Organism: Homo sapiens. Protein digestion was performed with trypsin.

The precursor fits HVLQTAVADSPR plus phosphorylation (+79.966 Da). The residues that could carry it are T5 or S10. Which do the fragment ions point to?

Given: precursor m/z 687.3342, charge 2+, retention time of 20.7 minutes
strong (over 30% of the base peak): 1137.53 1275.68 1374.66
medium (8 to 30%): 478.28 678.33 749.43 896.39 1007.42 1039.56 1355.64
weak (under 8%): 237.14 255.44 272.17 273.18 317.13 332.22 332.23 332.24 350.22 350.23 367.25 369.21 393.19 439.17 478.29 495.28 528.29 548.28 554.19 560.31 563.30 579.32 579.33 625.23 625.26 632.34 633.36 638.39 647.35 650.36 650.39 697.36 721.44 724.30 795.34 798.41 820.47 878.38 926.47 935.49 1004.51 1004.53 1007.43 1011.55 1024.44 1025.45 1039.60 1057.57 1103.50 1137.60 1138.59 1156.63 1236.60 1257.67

The evidence from y3 at 439.17, y6 at 724.30 and b7 at 749.43 fits S10 and not T5. The site is S10, and the peptide is written HVLQTAVADS[Phospho]PR.

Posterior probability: 99%
Fragment matches: {"b2": 237.14, "y2": 272.17, "b3": 350.22, "y3": 439.17, "b4": 478.28, "y4": 554.19, "b5": 579.32, "y5": 625.23, "b6-18": 632.34, "b6": 650.36, "precursor-18^2": 678.33, "y7-98": 697.36, "a7": 721.44, "y6": 724.30, "b7": 749.43, "y7": 795.34, "y8-98": 798.41, "b8": 820.47, "y8-18": 878.38, "y8": 896.39, "y9-98": 926.47, "b9": 935.49, "b10-98": 1004.51, "y9-17": 1007.42, "y9": 1024.44, "y10-98": 1039.56, "y10": 1137.53, "y11": 1236.60}